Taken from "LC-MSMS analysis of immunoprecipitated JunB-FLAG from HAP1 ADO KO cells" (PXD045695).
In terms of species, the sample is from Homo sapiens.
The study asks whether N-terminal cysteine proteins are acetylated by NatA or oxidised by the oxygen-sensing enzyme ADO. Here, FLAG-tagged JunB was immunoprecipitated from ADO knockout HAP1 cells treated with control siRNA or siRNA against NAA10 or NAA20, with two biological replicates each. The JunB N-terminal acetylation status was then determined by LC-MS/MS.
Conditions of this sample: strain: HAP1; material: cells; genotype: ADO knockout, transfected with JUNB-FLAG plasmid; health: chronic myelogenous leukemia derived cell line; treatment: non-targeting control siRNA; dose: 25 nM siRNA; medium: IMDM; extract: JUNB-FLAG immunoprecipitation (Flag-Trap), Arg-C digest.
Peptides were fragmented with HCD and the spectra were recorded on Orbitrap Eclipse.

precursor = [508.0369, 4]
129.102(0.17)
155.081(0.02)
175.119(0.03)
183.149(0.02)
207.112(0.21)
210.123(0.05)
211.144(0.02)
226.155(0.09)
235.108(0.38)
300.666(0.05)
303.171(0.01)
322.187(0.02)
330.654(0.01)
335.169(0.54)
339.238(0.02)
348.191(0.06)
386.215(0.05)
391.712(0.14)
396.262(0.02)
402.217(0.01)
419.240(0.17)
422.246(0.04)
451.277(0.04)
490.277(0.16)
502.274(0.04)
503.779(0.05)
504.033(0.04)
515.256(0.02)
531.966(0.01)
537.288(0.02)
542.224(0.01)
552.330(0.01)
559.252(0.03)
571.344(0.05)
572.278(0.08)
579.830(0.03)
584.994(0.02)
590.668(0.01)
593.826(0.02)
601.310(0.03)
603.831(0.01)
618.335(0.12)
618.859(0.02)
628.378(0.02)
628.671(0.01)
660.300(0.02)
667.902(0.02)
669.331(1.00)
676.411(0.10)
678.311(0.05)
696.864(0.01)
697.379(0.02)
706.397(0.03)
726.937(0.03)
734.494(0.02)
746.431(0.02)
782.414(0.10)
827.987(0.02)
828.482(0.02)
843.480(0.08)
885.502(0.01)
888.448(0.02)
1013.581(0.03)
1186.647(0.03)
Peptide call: KMDTTTPLKGIPKQAPFR 0.99
Calculated mass: 2028.1190 Da; Precursor mass error: -0.3 ppm; Share of listed intensity explained: 31%; Species: Homo sapiens; Observed mass: 2028.118 Da; Order not fixed by the main ion series: K1-M2, P7-L8
Matched peaks: 175.119 [y1+]; 322.187 [y2+]; 419.240 [y3+]; 210.123 [y3++]; 490.277 [y4+]; 618.335 [y5+]; 746.431 [y6+]; 843.480 [y7+]; 422.246 [y7++]; 1013.581 [y9+]; 571.344 [y10++]; 676.411 [y12++]; 451.277 [y12+++]; 726.937 [y13++]; 827.987 [y15++]; 552.330 [y15+++]; 885.502 [y16++]; 590.668 [y16+++]; 678.311 [b6+]; 888.448 [b8+]; 537.288 [b10++]; 1186.647 [b11+]; 593.826 [b11++]; 706.397 [b13++]; 402.217 [y3-NH3+]; 601.310 [y5-NH3+]; 667.902 [y12-NH3++]; 559.252 [b5-H2O+]; 660.300 [b6-H2O+]; 330.654 [b6-H2O++]; 503.779 [precursor-NH3++++]; 339.238 [internal PLK]; 396.262 [internal PLKG]; 504.033 [precursor-NH3++++ isotope]; 828.482 [y15++ isotope]
Further peaks fit a co-eluting peptide: SFLPGEGPGR, 2+, precursor 508.76. Ions: 235.108 [b2+]; 348.191 [b3+]; 386.215 [y4+]; 515.256 [y5+]; 572.278 [y6+]; 669.331 [y7+]; 782.414 [y8+]